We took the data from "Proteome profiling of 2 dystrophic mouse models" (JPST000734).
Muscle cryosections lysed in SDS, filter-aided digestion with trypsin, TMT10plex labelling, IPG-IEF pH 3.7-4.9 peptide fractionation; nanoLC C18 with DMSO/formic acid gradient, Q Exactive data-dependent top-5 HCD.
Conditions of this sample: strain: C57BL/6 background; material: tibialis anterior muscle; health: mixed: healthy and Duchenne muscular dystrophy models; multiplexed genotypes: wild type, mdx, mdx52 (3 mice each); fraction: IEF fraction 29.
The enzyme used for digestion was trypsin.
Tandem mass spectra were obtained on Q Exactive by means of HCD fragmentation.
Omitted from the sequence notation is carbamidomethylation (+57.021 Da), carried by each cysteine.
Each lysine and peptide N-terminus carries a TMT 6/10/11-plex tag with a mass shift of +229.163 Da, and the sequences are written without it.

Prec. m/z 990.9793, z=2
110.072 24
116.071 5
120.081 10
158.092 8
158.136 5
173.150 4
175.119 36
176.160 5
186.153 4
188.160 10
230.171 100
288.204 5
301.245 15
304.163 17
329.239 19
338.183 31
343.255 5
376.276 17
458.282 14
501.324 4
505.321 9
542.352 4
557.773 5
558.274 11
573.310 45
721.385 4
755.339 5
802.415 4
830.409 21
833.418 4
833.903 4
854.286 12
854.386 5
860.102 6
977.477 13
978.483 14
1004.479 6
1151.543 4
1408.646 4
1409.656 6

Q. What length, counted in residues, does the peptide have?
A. A total of 14 residues.

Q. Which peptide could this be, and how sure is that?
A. VEDQEFHISSFEER [high]

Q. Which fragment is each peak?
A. [(110.072, "Imm-H"), (120.081, "Imm-F"), (158.092, "y1-NH3"), (175.119, "y1"), (230.171, "tag ion"), (301.245, "a1"), (304.163, "y2"), (329.239, "b1"), (338.183, "internal-HIS"), (458.282, "b2"), (557.773, "b7^2+"), (573.310, "b3"), (802.415, "a5"), (830.409, "b5"), (977.477, "b6"), (978.483, "b6 isotope"), (1004.479, "y8"), (1151.543, "y9"), (1408.646, "y11"), (1409.656, "y11 isotope")]

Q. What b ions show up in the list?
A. b1, b2, b3, b5, b6 and b7.

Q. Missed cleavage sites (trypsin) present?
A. Missed sites: 0.